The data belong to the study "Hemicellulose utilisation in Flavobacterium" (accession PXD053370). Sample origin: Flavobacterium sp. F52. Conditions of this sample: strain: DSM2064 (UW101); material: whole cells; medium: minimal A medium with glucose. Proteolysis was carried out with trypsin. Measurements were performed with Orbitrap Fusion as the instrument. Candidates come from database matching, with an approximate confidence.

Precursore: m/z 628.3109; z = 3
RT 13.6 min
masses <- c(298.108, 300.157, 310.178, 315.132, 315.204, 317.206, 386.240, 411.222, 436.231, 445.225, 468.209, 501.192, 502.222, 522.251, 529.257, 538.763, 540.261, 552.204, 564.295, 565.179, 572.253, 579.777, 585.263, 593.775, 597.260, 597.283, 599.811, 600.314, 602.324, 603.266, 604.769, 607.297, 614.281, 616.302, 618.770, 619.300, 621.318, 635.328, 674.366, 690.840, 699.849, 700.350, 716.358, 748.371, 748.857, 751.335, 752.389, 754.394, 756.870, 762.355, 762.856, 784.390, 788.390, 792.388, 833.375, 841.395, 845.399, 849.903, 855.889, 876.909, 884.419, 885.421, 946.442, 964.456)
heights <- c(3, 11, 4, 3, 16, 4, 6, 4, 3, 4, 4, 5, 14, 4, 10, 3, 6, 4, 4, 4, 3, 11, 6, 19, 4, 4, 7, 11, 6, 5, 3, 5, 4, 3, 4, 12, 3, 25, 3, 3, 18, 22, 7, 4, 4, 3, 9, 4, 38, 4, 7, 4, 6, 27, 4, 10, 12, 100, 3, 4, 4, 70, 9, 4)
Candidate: IADANEAAAQREEQAPAK (prob. 0.99)
Modified residues: none | Formula: C77H127N25O30 | Calculated mass: 1881.9181 Da | Error: -3.8 ppm | Share of listed intensity explained: 58% | Bonds covered: 10 of 17
Assignments:
  300.157 b3
  315.204 y3
  386.240 y4
  468.209 b5-NH3
  564.295 y10^2
  599.811 y11^2
  614.281 b6
  635.328 y12^2
  690.840 y13-H2O^2
  699.849 y13^2
  700.350 y13^2 M+1
  756.870 y14^2
  792.388 y15^2
  841.395 y16-NH3^2
  849.903 y16^2
  876.909 y17-NH3^2
  885.421 y17^2